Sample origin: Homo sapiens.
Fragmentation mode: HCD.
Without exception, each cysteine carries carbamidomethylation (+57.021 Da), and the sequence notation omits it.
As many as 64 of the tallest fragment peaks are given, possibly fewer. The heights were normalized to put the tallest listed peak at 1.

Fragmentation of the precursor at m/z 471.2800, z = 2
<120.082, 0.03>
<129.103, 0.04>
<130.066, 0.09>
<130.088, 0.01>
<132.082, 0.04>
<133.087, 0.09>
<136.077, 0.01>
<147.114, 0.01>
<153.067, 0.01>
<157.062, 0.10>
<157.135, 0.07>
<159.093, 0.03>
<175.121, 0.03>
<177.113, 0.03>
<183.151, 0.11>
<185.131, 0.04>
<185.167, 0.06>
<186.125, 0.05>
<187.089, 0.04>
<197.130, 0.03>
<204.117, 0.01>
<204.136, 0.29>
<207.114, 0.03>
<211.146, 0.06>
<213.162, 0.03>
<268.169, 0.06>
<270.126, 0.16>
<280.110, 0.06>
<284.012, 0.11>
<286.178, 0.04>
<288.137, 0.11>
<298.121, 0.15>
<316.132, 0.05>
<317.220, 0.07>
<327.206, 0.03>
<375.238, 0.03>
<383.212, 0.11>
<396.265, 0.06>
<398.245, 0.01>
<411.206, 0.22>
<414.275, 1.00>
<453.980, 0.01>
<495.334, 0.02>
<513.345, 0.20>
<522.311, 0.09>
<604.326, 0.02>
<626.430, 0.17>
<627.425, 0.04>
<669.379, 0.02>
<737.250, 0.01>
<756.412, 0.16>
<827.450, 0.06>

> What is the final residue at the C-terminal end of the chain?
Lysine (K)

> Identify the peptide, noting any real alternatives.
  EWLVPIGK (almost certain)

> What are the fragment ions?
147.114 (y_1), 204.136 (y_2), 317.220 (y_3), 414.275 (y_4), 513.345 (y_5), 626.430 (y_6), 316.132 (b_2), 129.103 (y_1-H2O), 130.088 (y_1-NH3), 186.125 (y_2-H2O), 396.265 (y_4-H2O), 398.245 (y_7-NH3²⁺), 298.121 (b_2-H2O), 411.206 (b_3-H2O), 288.137 (a_2), 183.151 (internal-PI-CO), 185.167 (internal-LV-CO), 197.130 (internal-VP), 211.146 (internal-PI), 213.162 (internal-LV), 268.169 (internal-PIG), 159.093 (Imm-W)

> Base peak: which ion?
Assignment for m/z 414.275: y_4, i.e. the last 4 residues (PIGK), charge 1+.

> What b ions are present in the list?
b2.